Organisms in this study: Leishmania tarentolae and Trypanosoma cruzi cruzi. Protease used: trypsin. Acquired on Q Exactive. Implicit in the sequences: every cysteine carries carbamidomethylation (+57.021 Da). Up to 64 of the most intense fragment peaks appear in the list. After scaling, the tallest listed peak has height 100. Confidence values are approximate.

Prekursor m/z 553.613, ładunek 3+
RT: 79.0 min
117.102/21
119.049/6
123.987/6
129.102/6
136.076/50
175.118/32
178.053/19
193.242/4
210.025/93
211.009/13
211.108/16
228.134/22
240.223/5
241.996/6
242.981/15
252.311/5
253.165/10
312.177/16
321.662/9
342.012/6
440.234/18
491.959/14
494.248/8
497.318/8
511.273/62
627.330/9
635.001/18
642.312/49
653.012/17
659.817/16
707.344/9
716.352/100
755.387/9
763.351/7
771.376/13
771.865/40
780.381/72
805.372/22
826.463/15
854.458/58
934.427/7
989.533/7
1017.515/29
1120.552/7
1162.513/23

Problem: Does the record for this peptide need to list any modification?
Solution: No reportable modification.

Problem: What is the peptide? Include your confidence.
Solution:
1) VQLRPMEYMAQHR (0.99)

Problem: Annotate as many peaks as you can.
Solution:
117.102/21 [n/a]
119.049/6 [n/a]
123.987/6 [n/a]
129.102/6 [n/a]
136.076/50 [Imm-Y]
175.118/32 [y1]
178.053/19 [n/a]
193.242/4 [n/a]
210.025/93 [n/a]
211.009/13 [n/a]
211.108/16 [b2-NH3]
228.134/22 [b2]
240.223/5 [n/a]
241.996/6 [n/a]
242.981/15 [n/a]
252.311/5 [n/a]
253.165/10 [n/a]
312.177/16 [y2]
321.662/9 [y5++]
342.012/6 [n/a]
440.234/18 [y3]
491.959/14 [n/a]
494.248/8 [y4-NH3]
497.318/8 [b4]
511.273/62 [y4]
627.330/9 [n/a]
635.001/18 [n/a]
642.312/49 [y5]
653.012/17 [n/a]
659.817/16 [y10++]
707.344/9 [y11-H2O++]
716.352/100 [y11++]
755.387/9 [n/a]
763.351/7 [n/a]
771.376/13 [y12-H2O++]
771.865/40 [y12-NH3++]
780.381/72 [y12++]
805.372/22 [y6]
826.463/15 [a7]
854.458/58 [b7]
934.427/7 [y7]
989.533/7 [n/a]
1017.515/29 [b8]
1120.552/7 [n/a]
1162.513/23 [y9]

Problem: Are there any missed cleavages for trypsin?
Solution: No.